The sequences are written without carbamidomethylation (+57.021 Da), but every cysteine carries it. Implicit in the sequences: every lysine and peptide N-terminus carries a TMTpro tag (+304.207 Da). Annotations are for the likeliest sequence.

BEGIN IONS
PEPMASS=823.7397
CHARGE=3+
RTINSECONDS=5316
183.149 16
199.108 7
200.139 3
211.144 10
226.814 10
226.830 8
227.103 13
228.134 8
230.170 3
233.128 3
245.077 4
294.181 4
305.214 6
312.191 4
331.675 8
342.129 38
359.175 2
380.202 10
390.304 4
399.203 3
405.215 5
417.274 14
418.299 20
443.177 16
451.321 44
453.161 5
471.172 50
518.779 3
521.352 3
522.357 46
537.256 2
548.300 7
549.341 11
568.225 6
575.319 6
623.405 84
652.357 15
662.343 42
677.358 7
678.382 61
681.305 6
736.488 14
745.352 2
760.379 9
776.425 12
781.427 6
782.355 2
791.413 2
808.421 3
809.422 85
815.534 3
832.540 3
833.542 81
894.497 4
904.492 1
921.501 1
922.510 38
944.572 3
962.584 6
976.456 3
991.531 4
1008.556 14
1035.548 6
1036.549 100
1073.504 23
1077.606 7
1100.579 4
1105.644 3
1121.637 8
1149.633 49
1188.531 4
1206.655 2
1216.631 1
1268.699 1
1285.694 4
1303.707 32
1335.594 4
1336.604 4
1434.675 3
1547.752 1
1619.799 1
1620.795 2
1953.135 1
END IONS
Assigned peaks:
mz,ion
305.214,tag ion
537.256,y8(2+)
548.300,b2
662.343,b3
760.379,y5
976.456,y7
1035.548,b6
1073.504,y8
1188.531,y9
1335.594,y10
1336.604,y10 13C
1434.675,y11
1547.752,y12
Candidate: NENPYIVFDPTDFQFYR
Confidence in the match: fairly high
Molecular formula: C110[13C]7H162N24[15N]2O33
Mass error: -0.0 ppm
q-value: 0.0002
Organism: Bdellovibrio bacteriovorus

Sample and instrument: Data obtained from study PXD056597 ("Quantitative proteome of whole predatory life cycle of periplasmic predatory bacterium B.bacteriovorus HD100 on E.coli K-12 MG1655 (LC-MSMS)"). The sample originates from Bdellovibrio bacteriovorus HD100. The sample was digested using trypsin. Data were collected on Orbitrap Fusion Lumos.